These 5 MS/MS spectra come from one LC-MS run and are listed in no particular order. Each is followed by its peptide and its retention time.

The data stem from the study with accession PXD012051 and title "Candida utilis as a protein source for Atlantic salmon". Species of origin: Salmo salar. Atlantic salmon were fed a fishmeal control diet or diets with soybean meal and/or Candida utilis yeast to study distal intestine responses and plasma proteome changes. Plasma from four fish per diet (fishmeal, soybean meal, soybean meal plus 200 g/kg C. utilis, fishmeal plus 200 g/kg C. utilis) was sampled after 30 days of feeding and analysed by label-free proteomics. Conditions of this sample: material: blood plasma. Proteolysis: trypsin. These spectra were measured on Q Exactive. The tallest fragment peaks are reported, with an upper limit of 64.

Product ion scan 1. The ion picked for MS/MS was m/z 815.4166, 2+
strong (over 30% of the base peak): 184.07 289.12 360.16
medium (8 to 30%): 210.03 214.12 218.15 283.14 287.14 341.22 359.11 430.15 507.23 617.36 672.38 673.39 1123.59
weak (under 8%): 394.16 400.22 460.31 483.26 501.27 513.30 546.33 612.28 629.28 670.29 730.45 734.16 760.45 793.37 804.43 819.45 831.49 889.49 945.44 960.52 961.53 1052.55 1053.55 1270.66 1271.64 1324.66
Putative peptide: [Formyl]-LM[Oxidation]AFYETISQAIKA (0.90)
Peak identities:
* 218.15 = y2
* 617.36 = y6
* 730.45 = y7
* 831.49 = y8
* 1123.59 = y10
* 1270.66 = y11
* 289.12 = b2
* 360.16 = b3
* 507.23 = b4
* 670.29 = b5
* 513.30 = y5-NH3
* 1324.66 = y12-NH3
* 287.14 = int. SQA
* 394.16 = int. YET
* 400.22 = int. ISQA
Recorded at 162.3 min

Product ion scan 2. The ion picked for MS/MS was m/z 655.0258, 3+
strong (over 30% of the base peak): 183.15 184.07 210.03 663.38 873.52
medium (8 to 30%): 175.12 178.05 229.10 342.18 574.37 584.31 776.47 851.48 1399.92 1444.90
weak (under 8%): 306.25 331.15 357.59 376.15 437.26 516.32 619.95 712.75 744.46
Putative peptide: PMLIEYETLPIFELVR (0.99)
Peak identities:
* 175.12 = y1
* 516.32 = y4
* 663.38 = y5
* 776.47 = y6
* 873.52 = y7
* 437.26 = y7^2
* 229.10 = b2
* 342.18 = b3
* 584.31 = b5
Recorded at 150.1 min

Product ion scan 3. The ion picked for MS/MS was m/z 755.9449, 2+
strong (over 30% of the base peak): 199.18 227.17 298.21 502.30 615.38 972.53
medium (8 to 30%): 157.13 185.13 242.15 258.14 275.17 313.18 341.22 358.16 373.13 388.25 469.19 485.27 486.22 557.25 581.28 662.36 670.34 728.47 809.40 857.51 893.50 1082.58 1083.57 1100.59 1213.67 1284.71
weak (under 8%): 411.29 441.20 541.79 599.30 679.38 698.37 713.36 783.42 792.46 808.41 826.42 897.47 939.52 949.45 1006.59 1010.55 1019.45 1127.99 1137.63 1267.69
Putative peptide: IIAIQN[Deamidated]EILNLQK (0.99)
Peak identities:
* 275.17 = y2
* 388.25 = y3
* 502.30 = y4
* 615.38 = y5
* 728.47 = y6
* 857.51 = y7
* 972.53 = y8
* 1100.59 = y9
* 1213.67 = y10
* 1284.71 = y11
* 227.17 = b2
* 298.21 = b3
* 411.29 = b4
* 783.42 = b7
* 258.14 = y2-NH3
* 485.27 = y4-NH3
* 1082.58 = y9-H2O
* 1083.57 = y9-NH3
* 541.79 = y9-H2O^2
* 1267.69 = y11-NH3
* 199.18 = a2
* 157.13 = int. IA-CO
* 185.13 = int. IA
* 242.15 = int. IQ
* 313.18 = int. AIQ
* 341.22 = int. ILN
* 358.16 = int. N[Deamidated]EI
* 373.13 = int. QN[Deamidated]E
* 486.22 = int. IQN[Deamidated]E
Recorded at 103.1 min

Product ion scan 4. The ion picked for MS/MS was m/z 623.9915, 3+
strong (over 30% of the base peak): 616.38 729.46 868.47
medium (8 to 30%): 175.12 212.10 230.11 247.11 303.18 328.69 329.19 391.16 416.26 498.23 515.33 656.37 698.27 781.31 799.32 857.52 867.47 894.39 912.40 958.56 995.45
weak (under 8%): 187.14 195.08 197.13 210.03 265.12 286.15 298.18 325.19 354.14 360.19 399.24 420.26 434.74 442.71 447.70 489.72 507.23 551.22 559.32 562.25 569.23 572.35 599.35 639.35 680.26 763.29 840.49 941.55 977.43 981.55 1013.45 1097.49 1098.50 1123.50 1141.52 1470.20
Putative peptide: TN[Deamidated]HSQETLTQITVLQR (0.95)
Peak identities:
* 175.12 = y1
* 303.18 = y2
* 416.26 = y3
* 515.33 = y4
* 616.38 = y5
* 729.46 = y6
* 857.52 = y7
* 958.56 = y8
* 354.14 = b3
* 569.23 = b5
* 698.27 = b6
* 799.32 = b7
* 912.40 = b8
* 1013.45 = b9
* 507.23 = b9^2
* 1141.52 = b10
* 286.15 = y2-NH3
* 399.24 = y3-NH3
* 599.35 = y5-NH3
* 840.49 = y7-NH3
* 420.26 = y7-H2O^2
* 551.22 = b5-H2O
* 680.26 = b6-H2O
* 781.31 = b7-H2O
* 391.16 = b7-H2O^2
* 894.39 = b8-H2O
* 447.70 = b8-H2O^2
* 995.45 = b9-H2O
* 498.23 = b9-H2O^2
* 1123.50 = b10-H2O
* 562.25 = b10-H2O^2
* 212.10 = int. TQ-H2O
* 230.11 = int. TQ
Recorded at 70.3 min

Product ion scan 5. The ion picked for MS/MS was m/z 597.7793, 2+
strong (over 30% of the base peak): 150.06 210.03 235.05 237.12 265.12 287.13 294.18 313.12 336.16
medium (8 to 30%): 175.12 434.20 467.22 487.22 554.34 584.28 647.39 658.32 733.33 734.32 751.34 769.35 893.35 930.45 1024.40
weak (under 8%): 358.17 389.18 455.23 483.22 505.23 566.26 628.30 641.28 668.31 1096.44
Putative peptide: TYAFTGQIYM (0.99)
Peak identities:
* 150.06 = y1
* 313.12 = y2
* 930.45 = y8
* 265.12 = b2
* 336.16 = b3
* 483.22 = b4
* 584.28 = b5
* 769.35 = b7
* 566.26 = b5-H2O
* 751.34 = b7-H2O
* 237.12 = a2
* 455.23 = a4
* 287.13 = int. TGQ
* 434.20 = int. FTGQ
Recorded at 107.0 min